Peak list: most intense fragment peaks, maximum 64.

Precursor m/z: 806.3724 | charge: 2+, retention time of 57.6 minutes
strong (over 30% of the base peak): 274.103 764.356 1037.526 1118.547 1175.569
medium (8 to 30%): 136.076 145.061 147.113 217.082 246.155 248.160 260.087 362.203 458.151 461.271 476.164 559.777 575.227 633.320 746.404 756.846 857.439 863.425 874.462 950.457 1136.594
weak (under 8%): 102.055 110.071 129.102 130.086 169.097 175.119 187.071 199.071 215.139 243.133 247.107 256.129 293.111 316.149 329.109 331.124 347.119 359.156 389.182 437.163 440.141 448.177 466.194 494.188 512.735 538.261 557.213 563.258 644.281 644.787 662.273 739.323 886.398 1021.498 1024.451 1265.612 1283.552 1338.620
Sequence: SGEYGPASVPEYEAR - confident, 99%
PTMs: none
Chemical formula: C70H102N18O26
Monoisotopic mass: 1610.7213 Da
Precursor error: +5.6 ppm
Matched intensity: 51%
Bonds covered: 11 of 14
Protein match: Soluble lamin-associated protein of 75 kDa (FAM169A, Q9Y6X4)
Position in protein: 278-292
Neutral mass: 1610.730 Da
Ion assignments:
| m/z | ion |
|---|---|
| 175.119 | y1 |
| 246.155 | y2 |
| 538.261 | y4 |
| 764.356 | y6 |
| 863.425 | y7 |
| 950.457 | y8 |
| 1021.498 | y9 |
| 1118.547 | y10 |
| 559.777 | y10²⁺ |
| 1175.569 | y11 |
| 1338.620 | y12 |
| 145.061 | b2 |
| 274.103 | b3 |
| 437.163 | b4 |
| 494.188 | b5 |
| 662.273 | b7 |
| 466.194 | a5 |
| 169.097 | internal PA |
| 187.071 | internal GE |
| 256.129 | internal PAS |
| 293.111 | internal EY |
| 389.182 | internal YGPA |
| 102.055 | imm E |
| 136.076 | imm Y |
Probable second peptide in the scan: SGDSEVYQLGDVSQK/2 at m/z 806.38, with y1 147.113, b3 260.087, b4 347.119, y3 362.203, y4 461.271, b5 476.164, b6 575.227, y6 633.320, y7 746.404, y8 874.462, y9 1037.526, y10 1136.594

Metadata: The sample was taken from Homo sapiens. Conditions of this sample: method: Q Exactive, LC-MS/MS. MS2 fragmentation method: HCD.